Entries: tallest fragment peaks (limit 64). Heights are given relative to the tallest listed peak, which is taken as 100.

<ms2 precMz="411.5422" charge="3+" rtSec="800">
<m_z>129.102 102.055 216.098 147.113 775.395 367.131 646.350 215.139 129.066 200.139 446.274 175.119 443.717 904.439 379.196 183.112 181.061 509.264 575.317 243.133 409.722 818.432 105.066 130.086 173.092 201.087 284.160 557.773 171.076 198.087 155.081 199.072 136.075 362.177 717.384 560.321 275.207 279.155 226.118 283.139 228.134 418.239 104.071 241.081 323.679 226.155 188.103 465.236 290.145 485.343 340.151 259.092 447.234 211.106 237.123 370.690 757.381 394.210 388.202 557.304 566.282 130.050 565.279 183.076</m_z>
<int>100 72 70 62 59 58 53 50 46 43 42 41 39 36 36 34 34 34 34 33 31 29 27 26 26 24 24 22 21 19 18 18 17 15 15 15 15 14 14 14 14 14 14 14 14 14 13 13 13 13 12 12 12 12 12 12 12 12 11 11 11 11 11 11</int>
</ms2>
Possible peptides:
#1 TNLEEAEGNKK | 99%
Modifications: none; Error: +0.3 ppm; Matched intensity: 49%; Bond coverage: 9 of 10; From protein: ATP synthase epsilon chain, chloroplastic (atpE, P06285); Residues: 100-110; Organism: Marchantia polymorpha; Residues whose order the peaks leave open: G8-N9
Fragment ions:
102.055 → E immonium
129.102 → y1-H2O+
130.086 → y1-NH3+
147.113 → y1+
188.103 → a2+
198.087 → b2-H2O+
199.072 → b2-NH3+
216.098 → b2+
275.207 → y2+
279.155 → y5-H2O++
323.679 → y6++
379.196 → y7-H2O++
388.202 → y7++
443.717 → y8-H2O++
446.274 → y4+
509.264 → y9++
557.304 → y5-H2O+
557.773 → y10-NH3++
566.282 → y10++
575.317 → y5+
646.350 → y6+
757.381 → y7-H2O+
775.395 → y7+
904.439 → y8+

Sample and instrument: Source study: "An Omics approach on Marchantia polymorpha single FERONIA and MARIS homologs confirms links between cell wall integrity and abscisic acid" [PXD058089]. Species sampled: Marchantia polymorpha. Sample conditions: run type: fraction series; material: thallus with rhizoids; pooled conditions: Tak-1, Tak-2, Mpfer-1, Mpmri-1; extract: strong cation exchange fractionation; fraction: SCX fraction 6. Digestion protease: trypsin. Which instrument and fragmentation? Q Exactive Plus and HCD.